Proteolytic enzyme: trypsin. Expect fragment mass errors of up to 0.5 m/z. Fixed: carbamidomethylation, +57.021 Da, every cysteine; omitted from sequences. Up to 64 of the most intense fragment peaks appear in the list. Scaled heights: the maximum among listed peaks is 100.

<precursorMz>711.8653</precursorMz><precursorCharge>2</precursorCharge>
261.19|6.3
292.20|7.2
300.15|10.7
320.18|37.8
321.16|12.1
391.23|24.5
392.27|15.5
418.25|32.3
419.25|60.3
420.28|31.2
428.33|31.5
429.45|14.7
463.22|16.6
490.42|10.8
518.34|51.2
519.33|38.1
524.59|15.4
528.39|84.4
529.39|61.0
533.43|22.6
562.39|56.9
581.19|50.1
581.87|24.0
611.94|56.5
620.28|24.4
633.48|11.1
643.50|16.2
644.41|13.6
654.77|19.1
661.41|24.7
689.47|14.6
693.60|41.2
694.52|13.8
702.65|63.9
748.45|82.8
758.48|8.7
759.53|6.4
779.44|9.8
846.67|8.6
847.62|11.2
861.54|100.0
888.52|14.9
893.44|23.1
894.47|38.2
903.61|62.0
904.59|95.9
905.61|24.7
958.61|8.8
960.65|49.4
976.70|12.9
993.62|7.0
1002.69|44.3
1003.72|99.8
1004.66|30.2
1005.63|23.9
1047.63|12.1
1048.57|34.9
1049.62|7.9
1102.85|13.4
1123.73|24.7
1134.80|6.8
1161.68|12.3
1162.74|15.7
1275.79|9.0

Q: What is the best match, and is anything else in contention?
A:
1. AEVYVLSKDEGGR	high, 99%

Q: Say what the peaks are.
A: 418.25: y4; 533.43: y5; 661.41: y6; 748.45: y7; 861.54: y8; 960.65: y9; 1123.73: y10; 611.94: y11 2+; 300.15: b3; 463.22: b4; 562.39: b5; 1005.63: b9; 1134.80: b10; 702.65: prec-H2O 2+

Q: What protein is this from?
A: Elongation factor Tu (tuf, A6QEK0), residues 307 to 319.

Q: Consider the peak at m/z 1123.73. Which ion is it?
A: The ion observed at m/z 1123.73 is y10. It represents the last 10 residues (YVLSKDEGGR), charge 1+.

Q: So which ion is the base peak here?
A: That peak, m/z 861.54, is y8: the last 8 residues (LSKDEGGR), charge 1+.